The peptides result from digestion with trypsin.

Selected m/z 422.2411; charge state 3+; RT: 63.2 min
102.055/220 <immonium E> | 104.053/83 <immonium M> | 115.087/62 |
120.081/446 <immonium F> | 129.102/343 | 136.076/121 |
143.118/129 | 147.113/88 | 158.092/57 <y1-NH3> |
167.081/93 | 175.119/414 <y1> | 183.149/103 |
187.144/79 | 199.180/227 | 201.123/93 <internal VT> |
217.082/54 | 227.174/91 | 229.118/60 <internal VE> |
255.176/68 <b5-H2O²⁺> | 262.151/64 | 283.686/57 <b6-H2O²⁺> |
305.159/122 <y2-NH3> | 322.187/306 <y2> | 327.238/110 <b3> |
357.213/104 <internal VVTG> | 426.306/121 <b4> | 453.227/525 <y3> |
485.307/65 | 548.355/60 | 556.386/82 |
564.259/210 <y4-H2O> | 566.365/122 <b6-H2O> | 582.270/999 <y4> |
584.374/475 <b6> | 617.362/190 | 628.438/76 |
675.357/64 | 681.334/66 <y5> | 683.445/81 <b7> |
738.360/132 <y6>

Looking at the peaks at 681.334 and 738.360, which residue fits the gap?
Here the gap is 57.026, a match for glycine (G) with its residue mass of 57.021.

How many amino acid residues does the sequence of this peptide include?
Number of residues: 11.

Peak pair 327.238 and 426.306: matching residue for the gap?
Gap: 99.068 | Match: valine (V) | Residue mass: 99.068

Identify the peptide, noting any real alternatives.
#1 KVVVTGVEMFR (firm)

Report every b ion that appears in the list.
b3, b4, b6 and b7.

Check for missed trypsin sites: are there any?
Missed cleavage count: 1; located after K1.